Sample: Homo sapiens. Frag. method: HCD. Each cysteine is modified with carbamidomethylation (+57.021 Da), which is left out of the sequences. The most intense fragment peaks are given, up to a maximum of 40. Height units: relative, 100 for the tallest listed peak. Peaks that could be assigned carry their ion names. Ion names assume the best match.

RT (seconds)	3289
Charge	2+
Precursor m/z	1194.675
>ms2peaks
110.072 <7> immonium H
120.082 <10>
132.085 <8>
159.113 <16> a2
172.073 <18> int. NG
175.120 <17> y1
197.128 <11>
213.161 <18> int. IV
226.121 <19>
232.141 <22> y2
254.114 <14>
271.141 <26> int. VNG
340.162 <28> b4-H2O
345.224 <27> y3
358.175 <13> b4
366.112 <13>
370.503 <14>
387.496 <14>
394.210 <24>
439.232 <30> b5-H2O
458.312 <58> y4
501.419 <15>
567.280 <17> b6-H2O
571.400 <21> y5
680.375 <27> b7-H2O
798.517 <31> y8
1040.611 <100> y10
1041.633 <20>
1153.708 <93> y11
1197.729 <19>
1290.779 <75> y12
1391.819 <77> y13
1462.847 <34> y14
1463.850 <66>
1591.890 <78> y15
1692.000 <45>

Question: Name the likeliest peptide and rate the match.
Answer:
1) SVNGVQIVEATHLNQGAVILLGR - 99%